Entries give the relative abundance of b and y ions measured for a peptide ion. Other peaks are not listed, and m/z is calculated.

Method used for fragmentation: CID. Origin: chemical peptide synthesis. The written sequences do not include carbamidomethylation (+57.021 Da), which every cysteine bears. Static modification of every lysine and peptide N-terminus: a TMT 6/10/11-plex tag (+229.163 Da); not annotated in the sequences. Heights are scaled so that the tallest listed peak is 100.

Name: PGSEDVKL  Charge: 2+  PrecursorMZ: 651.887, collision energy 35
384.244,4.0 <b2+>
471.276,8.0 <b3+>
489.360,16.0 <y2+>
586.340,73.0 <b7++>
588.428,98.0 <y3+>
600.319,16.0 <b4+>
703.455,16.0 <y4+>
715.346,100.0 <b5+>
814.414,12.0 <b6+>
832.498,9.0 <y5+>
919.530,6.0 <y6+>
976.551,8.0 <y7+>

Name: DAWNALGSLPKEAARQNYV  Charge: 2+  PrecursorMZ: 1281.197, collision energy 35
416.234,6.0 <b2+>
602.314,4.0 <b3+>
679.352,3.0 <y5+>
702.893,5.0 <y10++>
716.357,19.0 <b4+>
750.389,8.0 <y6+>
759.435,4.0 <y11++>
787.394,21.0 <b5+>
802.952,3.0 <y12++>
806.467,1.0 <b11++>
821.426,19.0 <y7+>
831.462,5.0 <y13++>
888.004,3.0 <y14++>
900.478,15.0 <b6+>
923.523,11.0 <y15++>
950.469,6.0 <y8+>
957.499,16.0 <b7+>
980.544,9.0 <y16++>
1020.076,7.0 <b15++>
1044.531,15.0 <b8+>
1073.584,7.0 <y17++>
1084.105,6.0 <b16++>
1109.103,100.0 <y18++>
1141.126,20.0 <b17++>
1157.615,11.0 <b9+>
1222.658,22.0 <b18++>
1254.668,3.0 <b10+>
1307.727,2.0 <y9+>
1404.780,50.0 <y10+>
1517.864,8.0 <y11+>
1604.896,10.0 <y12+>
1611.926,5.0 <b11+>
1661.917,31.0 <y13+>
1740.969,9.0 <b12+>
1775.001,9.0 <y14+>
1812.006,2.0 <b13+>
1846.038,7.0 <y15+>
1883.043,4.0 <b14+>
1960.081,6.0 <y16+>

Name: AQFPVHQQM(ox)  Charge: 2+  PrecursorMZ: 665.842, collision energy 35
294.112,6.0 <y2+>
301.207,4.0 <b1+>
329.652,2.0 <y5++>
422.170,7.0 <y3+>
429.266,10.0 <b2+>
455.261,22.0 <b6++>
519.290,49.0 <b7++>
559.229,39.0 <y4+>
576.334,33.0 <b3+>
583.319,100.0 <b8++>
658.298,14.0 <y5+>
673.387,4.0 <b4+>
755.350,19.0 <y6+>
772.456,70.0 <b5+>
902.419,6.0 <y7+>
909.514,74.0 <b6+>
1037.573,34.0 <b7+>
1165.632,2.0 <b8+>